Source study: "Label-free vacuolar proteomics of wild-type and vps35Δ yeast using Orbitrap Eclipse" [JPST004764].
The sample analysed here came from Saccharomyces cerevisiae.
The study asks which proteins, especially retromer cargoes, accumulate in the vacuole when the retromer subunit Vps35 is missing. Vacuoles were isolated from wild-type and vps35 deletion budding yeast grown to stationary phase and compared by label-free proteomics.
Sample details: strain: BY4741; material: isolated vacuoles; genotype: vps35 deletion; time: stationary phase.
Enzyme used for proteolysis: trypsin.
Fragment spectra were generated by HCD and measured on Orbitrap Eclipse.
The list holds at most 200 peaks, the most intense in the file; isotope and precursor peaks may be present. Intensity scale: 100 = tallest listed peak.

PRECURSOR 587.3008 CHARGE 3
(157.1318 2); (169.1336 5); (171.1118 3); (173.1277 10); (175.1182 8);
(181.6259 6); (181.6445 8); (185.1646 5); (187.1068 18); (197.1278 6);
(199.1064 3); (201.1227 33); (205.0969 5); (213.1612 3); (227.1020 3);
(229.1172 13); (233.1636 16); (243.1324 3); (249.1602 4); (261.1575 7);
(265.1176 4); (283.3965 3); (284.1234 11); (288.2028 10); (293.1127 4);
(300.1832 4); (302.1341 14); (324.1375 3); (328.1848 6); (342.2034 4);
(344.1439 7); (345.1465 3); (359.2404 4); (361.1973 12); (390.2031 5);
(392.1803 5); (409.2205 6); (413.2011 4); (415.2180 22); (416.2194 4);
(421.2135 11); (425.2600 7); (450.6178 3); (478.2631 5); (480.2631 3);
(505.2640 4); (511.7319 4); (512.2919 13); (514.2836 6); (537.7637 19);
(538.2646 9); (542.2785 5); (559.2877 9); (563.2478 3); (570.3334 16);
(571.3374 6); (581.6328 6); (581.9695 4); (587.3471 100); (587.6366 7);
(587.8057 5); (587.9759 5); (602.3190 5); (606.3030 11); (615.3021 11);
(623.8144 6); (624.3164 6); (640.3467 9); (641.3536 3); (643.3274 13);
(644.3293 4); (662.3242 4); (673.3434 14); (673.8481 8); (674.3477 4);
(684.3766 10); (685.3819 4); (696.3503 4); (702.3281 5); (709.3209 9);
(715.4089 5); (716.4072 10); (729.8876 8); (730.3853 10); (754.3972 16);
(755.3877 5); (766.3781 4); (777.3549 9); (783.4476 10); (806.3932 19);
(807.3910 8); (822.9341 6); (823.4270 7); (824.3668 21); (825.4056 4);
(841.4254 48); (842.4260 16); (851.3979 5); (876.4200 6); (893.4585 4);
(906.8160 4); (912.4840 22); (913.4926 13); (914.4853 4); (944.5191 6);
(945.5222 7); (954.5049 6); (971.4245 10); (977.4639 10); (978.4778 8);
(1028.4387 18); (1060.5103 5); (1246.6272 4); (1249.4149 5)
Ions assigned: 175.1182 y1, 199.1064 b3-H2O++, 284.1234 b2-H2O, 288.2028 y2, 302.1341 b2, 342.2034 internal-LVE, 392.1803 internal-VEY, 415.2180 b3, 416.2194 b3 iso1, 421.2135 y7++, 425.2600 y3, 505.2640 internal-LVEY, 512.2919 y4, 514.2836 b4, 559.2877 y9++, 581.6328 p-NH3+++, 581.9695 p-NH3+++ iso1, 615.3021 y10-NH3++, 623.8144 y10++, 624.3164 y10++ iso1, 640.3467 y5, 641.3536 y5 iso1, 643.3274 b5, 644.3293 b5 iso1, 673.3434 y11++, 673.8481 y11++ iso1, 674.3477 y11++ iso2, 729.8876 y12++, 730.3853 y12++ iso1, 754.3972 y6, 806.3932 b6, 807.3910 b6 iso1, 822.9341 y13++, 841.4254 y7, 842.4260 y7 iso1, 954.5049 y8, 1246.6272 y10
Matches:
#1 DK(+58.01)LVEYISNQSHLR: moderate, 75%
Measured neutral mass: 1758.881 Da